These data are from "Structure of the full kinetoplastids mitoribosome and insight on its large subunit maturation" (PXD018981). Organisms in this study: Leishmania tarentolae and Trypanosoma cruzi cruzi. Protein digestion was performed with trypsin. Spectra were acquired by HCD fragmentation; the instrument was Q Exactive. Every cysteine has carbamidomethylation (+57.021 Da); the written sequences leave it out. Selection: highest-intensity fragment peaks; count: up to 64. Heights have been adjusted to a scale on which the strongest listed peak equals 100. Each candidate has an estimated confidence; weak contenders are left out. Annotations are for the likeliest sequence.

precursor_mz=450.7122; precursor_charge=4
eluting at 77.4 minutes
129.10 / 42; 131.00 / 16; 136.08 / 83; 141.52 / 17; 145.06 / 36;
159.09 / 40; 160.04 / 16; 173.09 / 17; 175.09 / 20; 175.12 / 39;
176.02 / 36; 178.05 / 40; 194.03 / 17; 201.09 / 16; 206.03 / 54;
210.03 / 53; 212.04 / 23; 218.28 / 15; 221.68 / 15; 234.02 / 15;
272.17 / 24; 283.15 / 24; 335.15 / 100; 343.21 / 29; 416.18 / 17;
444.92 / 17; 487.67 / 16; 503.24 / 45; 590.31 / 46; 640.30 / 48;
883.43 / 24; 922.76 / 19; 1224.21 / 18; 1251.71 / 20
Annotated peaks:
145.06,b2
159.09,immonium W
175.12,y1
272.17,y2
343.21,y3
416.18,b5
503.24,y4
640.30,y5
883.43,y7
Rank 1: SGAEAMALWDKHCAPR
Confidence: very strong, 99%
Other contenders: none
Chemical formula: C76H118N24O23S2
Monoisotopic mass: 1798.8243 Da
Error: -2.6 ppm
Share of listed intensity explained: 29%
Protein's organism: Leishmania tarentolae
Precursor neutral mass: 1798.820 Da
Order not shown by the fragments: S1-G2, A3-A5, M6-W9, D10-K11